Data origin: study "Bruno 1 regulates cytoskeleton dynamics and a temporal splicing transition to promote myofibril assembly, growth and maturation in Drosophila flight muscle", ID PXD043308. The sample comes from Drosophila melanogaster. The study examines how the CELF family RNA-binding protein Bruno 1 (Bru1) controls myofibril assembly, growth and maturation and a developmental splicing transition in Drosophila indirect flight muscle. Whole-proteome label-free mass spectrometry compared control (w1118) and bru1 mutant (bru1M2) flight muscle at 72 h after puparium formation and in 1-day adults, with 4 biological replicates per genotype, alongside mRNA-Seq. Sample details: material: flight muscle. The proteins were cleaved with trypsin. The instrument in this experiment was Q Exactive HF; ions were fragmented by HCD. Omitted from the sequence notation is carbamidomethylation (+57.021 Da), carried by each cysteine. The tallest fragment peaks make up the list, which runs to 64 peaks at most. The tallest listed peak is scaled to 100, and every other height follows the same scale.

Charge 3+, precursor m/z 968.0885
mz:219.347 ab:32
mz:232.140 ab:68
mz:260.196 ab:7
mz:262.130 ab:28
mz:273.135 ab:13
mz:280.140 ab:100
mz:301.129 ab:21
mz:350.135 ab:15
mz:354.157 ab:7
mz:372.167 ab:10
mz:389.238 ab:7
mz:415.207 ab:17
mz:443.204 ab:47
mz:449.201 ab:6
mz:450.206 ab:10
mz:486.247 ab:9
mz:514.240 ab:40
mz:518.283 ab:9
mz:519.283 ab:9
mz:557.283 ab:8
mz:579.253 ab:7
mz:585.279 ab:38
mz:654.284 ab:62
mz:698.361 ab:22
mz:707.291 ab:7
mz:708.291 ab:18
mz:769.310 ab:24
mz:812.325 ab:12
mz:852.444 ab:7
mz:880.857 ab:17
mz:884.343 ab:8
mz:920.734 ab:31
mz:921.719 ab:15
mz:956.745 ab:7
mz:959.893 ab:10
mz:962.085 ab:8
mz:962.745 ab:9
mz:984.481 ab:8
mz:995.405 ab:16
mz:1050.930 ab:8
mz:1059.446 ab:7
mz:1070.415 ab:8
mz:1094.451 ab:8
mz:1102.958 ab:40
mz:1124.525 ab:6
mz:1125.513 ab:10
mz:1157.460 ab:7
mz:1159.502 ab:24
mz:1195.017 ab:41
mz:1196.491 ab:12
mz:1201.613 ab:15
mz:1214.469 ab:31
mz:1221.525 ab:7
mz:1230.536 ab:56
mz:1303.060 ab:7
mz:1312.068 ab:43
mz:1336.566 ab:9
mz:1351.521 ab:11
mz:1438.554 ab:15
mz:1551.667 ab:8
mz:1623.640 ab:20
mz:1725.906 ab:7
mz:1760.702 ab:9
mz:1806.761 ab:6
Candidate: AAHYAALSQASAHGGASHGSWDDGSYDGR
Estimated confidence: high
Elemental formula: C122H172N40O44
Precursor error: -0.5 ppm
Explained intensity: 80%
Bonds covered: 20 of 28
Organism: Drosophila melanogaster
Observed mass: 2901.244 Da
Ions assigned: 280.140 b3; 232.140 y2; 654.284 y6; 1230.536 y25 2+; 443.204 b4; 1312.068 y26 2+; 1195.017 y24 2+; 514.240 b5; 1102.958 y22 2+; 585.279 b6; 1214.469 y11; 920.734 y27 3+; 262.130 b3-H2O; 1159.502 y23 2+; 769.310 y7; 698.361 b7; 301.129 int. HY; 1623.640 y16; 415.207 a4; 880.857 y17 2+; 995.405 y20 2+; 1438.554 y13; 273.135 int. HY-CO; 812.325 y16 2+; 1351.521 y12; 372.167 int. AHY; 959.893 y19 2+; 486.247 a5; 1760.702 y17; 1050.930 y21-NH3 2+; 557.283 a6; 884.343 y8; 1070.415 y9; 1094.451 y22-NH3 2+; 962.085 parent-H2O 3+; 984.481 b10; 579.253 y5-H2O; 1221.525 y25-H2O 2+; 1303.060 y26-H2O 2+; 1157.460 y10; 1059.446 y21 2+